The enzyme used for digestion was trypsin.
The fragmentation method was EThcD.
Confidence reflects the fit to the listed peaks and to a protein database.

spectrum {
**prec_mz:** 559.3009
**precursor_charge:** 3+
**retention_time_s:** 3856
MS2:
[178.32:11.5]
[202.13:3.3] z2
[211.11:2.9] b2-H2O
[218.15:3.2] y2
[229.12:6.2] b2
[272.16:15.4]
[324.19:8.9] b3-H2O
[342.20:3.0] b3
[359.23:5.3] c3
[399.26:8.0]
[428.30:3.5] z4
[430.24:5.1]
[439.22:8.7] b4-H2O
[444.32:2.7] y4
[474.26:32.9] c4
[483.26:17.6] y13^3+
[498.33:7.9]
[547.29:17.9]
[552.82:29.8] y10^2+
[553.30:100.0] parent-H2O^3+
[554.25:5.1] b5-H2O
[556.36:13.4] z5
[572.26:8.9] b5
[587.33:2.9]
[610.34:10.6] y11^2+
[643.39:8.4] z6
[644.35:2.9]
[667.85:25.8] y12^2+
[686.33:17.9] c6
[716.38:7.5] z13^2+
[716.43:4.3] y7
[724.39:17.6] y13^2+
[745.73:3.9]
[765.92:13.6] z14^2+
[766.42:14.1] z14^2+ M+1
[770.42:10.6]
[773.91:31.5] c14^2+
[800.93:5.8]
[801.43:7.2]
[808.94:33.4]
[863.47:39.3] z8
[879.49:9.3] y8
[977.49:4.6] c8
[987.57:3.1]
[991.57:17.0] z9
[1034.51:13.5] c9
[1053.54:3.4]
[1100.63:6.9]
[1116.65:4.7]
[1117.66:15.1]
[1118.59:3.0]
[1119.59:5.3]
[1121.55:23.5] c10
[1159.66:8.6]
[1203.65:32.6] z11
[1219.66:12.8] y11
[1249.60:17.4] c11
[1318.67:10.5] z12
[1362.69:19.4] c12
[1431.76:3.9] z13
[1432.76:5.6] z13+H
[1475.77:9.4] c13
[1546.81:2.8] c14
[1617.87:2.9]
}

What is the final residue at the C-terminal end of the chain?
K, lysine.

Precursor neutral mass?
1674.881 Da, from (m/z − 1.00728) × 3.

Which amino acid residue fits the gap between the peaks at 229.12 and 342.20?
Gap 113.08: leucine or isoleucine (L/I), residue mass 113.08.

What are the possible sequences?
EVLDDPKYGSQILAK
Confidence: 0.99